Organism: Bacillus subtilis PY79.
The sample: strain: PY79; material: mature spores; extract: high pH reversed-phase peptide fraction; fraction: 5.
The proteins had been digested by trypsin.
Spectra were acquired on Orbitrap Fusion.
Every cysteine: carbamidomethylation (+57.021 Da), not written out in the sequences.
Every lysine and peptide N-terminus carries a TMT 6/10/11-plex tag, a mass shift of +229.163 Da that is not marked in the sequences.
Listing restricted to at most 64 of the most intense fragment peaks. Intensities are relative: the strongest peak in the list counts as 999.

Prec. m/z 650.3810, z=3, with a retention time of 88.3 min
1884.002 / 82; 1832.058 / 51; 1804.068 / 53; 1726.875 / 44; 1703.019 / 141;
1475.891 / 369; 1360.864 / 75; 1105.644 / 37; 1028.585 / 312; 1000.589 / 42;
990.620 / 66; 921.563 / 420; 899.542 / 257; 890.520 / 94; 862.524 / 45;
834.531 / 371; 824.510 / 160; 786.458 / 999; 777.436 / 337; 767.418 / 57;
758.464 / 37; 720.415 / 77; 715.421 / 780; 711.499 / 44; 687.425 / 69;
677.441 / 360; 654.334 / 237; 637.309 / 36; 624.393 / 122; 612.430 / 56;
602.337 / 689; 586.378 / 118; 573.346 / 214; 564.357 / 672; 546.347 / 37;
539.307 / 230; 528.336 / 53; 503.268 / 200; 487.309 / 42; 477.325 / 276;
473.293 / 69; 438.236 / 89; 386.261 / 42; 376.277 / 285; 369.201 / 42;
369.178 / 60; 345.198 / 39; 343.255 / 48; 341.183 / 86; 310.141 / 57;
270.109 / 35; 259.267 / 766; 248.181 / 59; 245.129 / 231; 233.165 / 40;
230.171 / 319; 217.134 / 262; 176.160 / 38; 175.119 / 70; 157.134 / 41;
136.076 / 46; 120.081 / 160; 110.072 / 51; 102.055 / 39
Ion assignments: 786.458 [b6], 715.421 [b5], 602.337 [b4], 564.357 [y3], 921.563 [y6], 677.441 [y4], 230.171 [tag ion], 1028.585 [b8], 376.277 [y1], 477.325 [y2], 217.134 [int(PF-CO)], 899.542 [b7], 245.129 [int(PF)], 573.346 [y8-H2O(2+)], 503.268 [b3], 824.510 [y5], 120.081 [imm F], 687.425 [a5], 1000.589 [a8], 102.055 [imm E], 345.198 [b1], 758.464 [a6], 546.347 [y3-H2O]
Peptide: N(+0.98)GTVIALEPFISTK, probability 99%
Formula: C84[13C]8H151N17[15N]2O26
Theoretical neutral mass: 1948.1287 Da
Precursor mass error: -3.8 ppm
Matched intensity: 61%
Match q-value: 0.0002
Species: Bacillus subtilis
Order not shown by the fragments: G2-T3